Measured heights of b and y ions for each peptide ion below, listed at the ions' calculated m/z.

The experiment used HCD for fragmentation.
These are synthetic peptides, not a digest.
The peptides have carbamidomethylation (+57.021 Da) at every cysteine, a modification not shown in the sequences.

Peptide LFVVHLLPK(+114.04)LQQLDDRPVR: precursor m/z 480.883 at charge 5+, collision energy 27
<peaks>
175.119; 5 [y1]
261.160; 15 [b2]
264.174; 9 [y4^2+]
298.681; 4 [b5^2+]
321.688; 68 [y5^2+]
355.223; 6 [b6^2+]
371.240; 3 [y3]
379.201; 3 [y6^2+]
411.765; 3 [b7^2+]
413.898; 2 [y10^3+]
435.743; 13 [y7^2+]
499.773; 39 [y8^2+]
526.962; 100 [y12^3+]
563.802; 52 [y9^2+]
564.657; 14 [y13^3+]
596.355; 18 [b5]
602.351; 3 [y14^3+]
620.344; 54 [y10^2+]
642.368; 3 [y5]
648.038; 16 [y15^3+]
681.060; 12 [y16^3+]
709.440; 33 [b6]
741.413; 7 [y11^2+]
789.939; 27 [y12^2+]
822.524; 5 [b7]
903.023; 6 [y14^2+]
</peaks>

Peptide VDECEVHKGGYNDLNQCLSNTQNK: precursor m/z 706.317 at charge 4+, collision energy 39
<peaks>
147.113; 16 [y1]
215.103; 48 [b2]
261.156; 51 [y2]
344.145; 24 [b3]
389.214; 18 [y3]
490.262; 32 [y4]
501.877; 4 [b13^3+]
504.176; 7 [b4]
604.305; 26 [y5]
620.272; 4 [b16^3+]
633.218; 17 [b5]
637.777; 5 [b11^2+]
660.322; 3 [y11^2+]
691.337; 100 [y6]
694.799; 10 [b12^2+]
732.287; 8 [b6]
752.312; 53 [b13^2+]
804.421; 45 [y7]
808.854; 6 [b14^2+]
865.876; 4 [b15^2+]
869.346; 14 [b7]
929.905; 3 [b16^2+]
964.452; 22 [y8]
997.441; 9 [b8]
1054.462; 3 [b9]
1092.510; 3 [y9]
1111.484; 6 [b10]
1274.547; 3 [b11]
1388.590; 3 [b12]
</peaks>

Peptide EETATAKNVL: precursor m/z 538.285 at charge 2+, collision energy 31
<peaks>
132.102; 100 [y1]
231.170; 23 [y2]
259.092; 69 [b2]
360.140; 14 [b3]
423.204; 11 [b8^2+]
472.738; 20 [b9^2+]
473.308; 40 [y4]
544.345; 52 [y5]
645.393; 84 [y6]
716.430; 41 [y7]
731.357; 9 [b7]
817.478; 60 [y8]
845.400; 56 [b8]
944.468; 31 [b9]
</peaks>

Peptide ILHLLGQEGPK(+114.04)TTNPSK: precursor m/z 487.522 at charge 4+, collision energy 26
<peaks>
147.113; 21 [y1]
166.102; 15 [y3^2+]
227.175; 9 [b2]
234.145; 14 [y2]
273.648; 4 [y5^2+]
295.705; 5 [b5^2+]
324.172; 3 [y6^2+]
324.216; 4 [b6^2+]
329.514; 2 [y8^3+]
331.198; 100 [y3]
364.234; 34 [b3]
388.245; 21 [b7^2+]
445.241; 46 [y4]
452.766; 25 [b8^2+]
467.933; 7 [b12^3+]
477.318; 35 [b4]
481.277; 25 [b9^2+]
493.767; 84 [y8^2+]
522.278; 89 [y9^2+]
546.288; 38 [y5]
571.981; 3 [b15^3+]
574.304; 17 [y15^3+]
586.799; 30 [y10^2+]
590.402; 30 [b5]
600.992; 3 [b16^3+]
611.999; 45 [y16^3+]
647.336; 38 [y6]
647.424; 15 [b6]
650.872; 6 [b11^2+]
679.339; 21 [y12^2+]
701.396; 4 [b12^2+]
735.881; 5 [y13^2+]
775.482; 25 [b7]
792.423; 7 [y14^2+]
889.474; 3 [y7]
904.525; 9 [b8]
961.547; 8 [b9]
1043.548; 3 [y9]
</peaks>

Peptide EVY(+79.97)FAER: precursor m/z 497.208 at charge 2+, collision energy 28
<peaks>
175.119; 22 [y1]
229.118; 4 [b2]
304.162; 24 [y2]
375.199; 60 [y3]
383.152; 2 [y5^2+]
432.686; 11 [y6^2+]
522.267; 60 [y4]
765.297; 100 [y5]
864.365; 3 [y6]
</peaks>

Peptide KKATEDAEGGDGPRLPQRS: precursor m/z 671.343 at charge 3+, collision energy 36
<peaks>
106.050; 1 [y1]
129.102; 40 [b2^2+]
257.197; 11 [b2]
262.151; 1 [y2]
328.234; 5 [b3]
427.254; 1 [y7^2+]
429.282; 1 [b4]
455.764; 100 [y8^2+]
487.262; 9 [y4]
558.325; 2 [b5]
570.299; 14 [y11^2+]
600.346; 3 [y5]
634.821; 4 [y12^2+]
670.339; 25 [y13^2+]
673.352; 2 [b6]
727.853; 13 [y14^2+]
792.374; 11 [y15^2+]
842.898; 27 [y16^2+]
873.431; 2 [b8]
878.416; 71 [y17^2+]
910.522; 4 [y8]
942.464; 15 [y18^2+]
1102.501; 4 [b11]
</peaks>

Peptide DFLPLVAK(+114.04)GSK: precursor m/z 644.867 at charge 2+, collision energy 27
<peaks>
147.113; 1 [y1]
263.103; 50 [b2]
291.166; 3 [y3]
376.187; 12 [b3]
457.277; 75 [y8^2+]
473.239; 2 [b4]
513.819; 18 [y9^2+]
533.304; 3 [y4]
586.324; 2 [b5]
604.341; 11 [y5]
685.392; 2 [b6]
703.410; 11 [y6]
816.494; 6 [y7]
913.547; 100 [y8]
1026.631; 5 [y9]
</peaks>

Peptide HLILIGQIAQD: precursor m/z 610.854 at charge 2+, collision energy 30
<peaks>
134.045; 2 [y1]
251.150; 15 [b2]
262.103; 39 [y2]
324.216; 5 [b6^2+]
333.140; 14 [y3]
364.234; 15 [b3]
388.245; 14 [b7^2+]
444.787; 11 [b8^2+]
477.318; 28 [b4]
590.402; 38 [b5]
647.424; 8 [b6]
775.482; 100 [b7]
888.567; 35 [b8]
959.604; 29 [b9]
</peaks>

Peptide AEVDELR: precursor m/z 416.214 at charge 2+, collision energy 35
<peaks>
175.119; 46 [y1]
201.087; 69 [b2]
288.203; 34 [y2]
417.246; 58 [y3]
532.273; 82 [y4]
631.341; 100 [y5]
760.384; 10 [y6]
</peaks>